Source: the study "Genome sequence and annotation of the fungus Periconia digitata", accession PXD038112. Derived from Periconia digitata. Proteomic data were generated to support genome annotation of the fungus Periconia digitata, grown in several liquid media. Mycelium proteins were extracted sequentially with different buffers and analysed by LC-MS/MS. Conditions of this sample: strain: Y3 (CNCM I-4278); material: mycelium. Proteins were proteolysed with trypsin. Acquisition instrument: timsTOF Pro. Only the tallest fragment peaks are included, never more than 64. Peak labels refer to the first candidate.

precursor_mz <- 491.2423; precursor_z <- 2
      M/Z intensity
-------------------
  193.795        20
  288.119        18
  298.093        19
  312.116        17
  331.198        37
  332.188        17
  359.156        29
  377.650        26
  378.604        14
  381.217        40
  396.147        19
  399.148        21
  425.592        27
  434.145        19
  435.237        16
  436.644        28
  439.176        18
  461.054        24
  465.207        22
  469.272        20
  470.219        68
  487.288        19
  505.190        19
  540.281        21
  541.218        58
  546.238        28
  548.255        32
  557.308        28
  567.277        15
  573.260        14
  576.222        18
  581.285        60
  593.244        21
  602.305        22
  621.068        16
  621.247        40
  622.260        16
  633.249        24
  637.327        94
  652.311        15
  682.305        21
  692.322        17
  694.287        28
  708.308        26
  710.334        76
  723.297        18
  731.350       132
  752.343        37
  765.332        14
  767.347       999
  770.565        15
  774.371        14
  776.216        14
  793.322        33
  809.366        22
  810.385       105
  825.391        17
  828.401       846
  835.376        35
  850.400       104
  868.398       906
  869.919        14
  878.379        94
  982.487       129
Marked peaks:
381.217: y3 +AYK
581.285: y5 +EA
710.334: y6 +E
767.347: y7 +G
868.398: y8 +T
835.376: b8
692.322: y6-H2O
850.400: y8-H2O
288.119: int(TGE)
What it could be: {"ITGEEAAYK": "99%"}
Mods: none
Calculated mass: 980.4815 Da
Mass error: -11.6 ppm
Share of listed intensity explained: 47%
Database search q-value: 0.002